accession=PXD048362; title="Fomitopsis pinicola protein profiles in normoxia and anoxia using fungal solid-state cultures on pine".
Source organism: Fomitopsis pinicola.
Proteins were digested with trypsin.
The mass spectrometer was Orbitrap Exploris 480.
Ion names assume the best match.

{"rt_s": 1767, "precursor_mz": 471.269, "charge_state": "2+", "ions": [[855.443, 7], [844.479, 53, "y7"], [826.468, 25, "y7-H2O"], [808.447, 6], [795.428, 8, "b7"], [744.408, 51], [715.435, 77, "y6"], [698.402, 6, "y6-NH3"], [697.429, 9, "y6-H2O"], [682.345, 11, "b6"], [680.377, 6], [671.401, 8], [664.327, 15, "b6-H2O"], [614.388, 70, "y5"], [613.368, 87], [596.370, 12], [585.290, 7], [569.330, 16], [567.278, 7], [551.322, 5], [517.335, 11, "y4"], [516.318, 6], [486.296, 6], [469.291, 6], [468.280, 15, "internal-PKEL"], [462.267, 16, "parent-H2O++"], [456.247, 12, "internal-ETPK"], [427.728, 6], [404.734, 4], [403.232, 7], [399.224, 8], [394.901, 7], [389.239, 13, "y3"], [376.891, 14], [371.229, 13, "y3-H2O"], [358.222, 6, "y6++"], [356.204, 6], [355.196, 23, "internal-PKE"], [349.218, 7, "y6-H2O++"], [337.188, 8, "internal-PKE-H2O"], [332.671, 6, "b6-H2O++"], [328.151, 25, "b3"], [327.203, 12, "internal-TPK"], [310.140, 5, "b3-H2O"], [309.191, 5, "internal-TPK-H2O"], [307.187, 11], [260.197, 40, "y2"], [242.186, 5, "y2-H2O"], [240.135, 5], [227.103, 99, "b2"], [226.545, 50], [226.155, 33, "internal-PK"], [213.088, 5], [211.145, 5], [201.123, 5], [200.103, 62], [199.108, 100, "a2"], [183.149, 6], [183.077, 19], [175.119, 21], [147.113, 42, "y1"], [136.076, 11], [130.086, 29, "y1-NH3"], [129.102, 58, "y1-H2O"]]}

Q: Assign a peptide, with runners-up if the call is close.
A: PETPKELK
ID confidence: very strong, 99%
Also possible: none

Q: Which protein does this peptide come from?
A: Uncharacterized protein (FOMPIDRAFT_1023367, S8EDJ6, Fomitopsis schrenkii), residues 29 to 36.

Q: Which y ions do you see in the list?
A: y1, y2, y3, y4, y5, y6 and y7.